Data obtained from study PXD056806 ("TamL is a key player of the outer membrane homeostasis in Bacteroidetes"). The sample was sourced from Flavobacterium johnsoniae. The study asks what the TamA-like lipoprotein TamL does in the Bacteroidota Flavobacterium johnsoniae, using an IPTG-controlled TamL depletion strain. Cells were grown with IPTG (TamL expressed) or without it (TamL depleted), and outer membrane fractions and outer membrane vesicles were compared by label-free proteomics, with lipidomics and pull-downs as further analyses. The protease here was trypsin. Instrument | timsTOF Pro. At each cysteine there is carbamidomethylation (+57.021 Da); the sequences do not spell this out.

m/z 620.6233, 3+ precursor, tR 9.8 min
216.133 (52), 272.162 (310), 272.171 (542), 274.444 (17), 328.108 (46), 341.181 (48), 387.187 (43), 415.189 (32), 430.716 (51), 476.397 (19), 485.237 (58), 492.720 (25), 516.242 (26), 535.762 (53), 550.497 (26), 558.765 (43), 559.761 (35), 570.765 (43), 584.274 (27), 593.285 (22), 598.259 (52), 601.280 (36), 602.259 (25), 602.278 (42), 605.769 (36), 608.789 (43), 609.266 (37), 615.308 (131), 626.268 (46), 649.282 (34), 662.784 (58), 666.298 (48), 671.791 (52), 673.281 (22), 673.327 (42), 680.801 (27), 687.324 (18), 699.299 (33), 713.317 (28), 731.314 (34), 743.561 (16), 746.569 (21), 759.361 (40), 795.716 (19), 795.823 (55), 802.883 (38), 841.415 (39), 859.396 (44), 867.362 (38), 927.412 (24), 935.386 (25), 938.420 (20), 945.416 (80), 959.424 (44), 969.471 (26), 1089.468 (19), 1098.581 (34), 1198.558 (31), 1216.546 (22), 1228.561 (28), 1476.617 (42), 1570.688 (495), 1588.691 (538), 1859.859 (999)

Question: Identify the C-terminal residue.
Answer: Arginine (R)

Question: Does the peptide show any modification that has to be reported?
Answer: No modifications to list.

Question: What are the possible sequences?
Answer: EQKEESKQEEDIDPR 99%

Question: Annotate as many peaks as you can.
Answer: 1859.86 [prec], 272.17 [y2], 1588.69 [b13], 1570.69 [b13-H2O], 615.31 [y5], 485.24 [b8-H2O^2+], 671.79 [b11-H2O^2+], 216.13 [int(SK)], 626.27 [b5-H2O], 608.79 [y10^2+], 387.19 [int(KEE)], 558.77 [b9^2+], 673.33 [y11^2+], 841.42 [b7-H2O], 731.31 [b6], 1198.56 [y10-H2O], 713.32 [b6-H2O], 680.80 [b11^2+], 969.47 [b8-H2O], 492.72 [y8-NH3^2+]

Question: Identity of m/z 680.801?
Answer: Peak at m/z 680.801, assigned b11^2+: the first 11 residues (EQKEESKQEED), charge 2+.

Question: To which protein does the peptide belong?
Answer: Uncharacterized metal-binding protein YceD, DUF177 family (SAMN05444388_111147, A0A1M5TIU1), residues 155 to 169; number of other genes with the same peptide: 1.

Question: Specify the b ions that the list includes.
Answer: b6, b9, b11 and b13.

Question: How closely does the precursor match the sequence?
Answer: The deviation from the calculated m/z of 620.6254 is -3.4 ppm.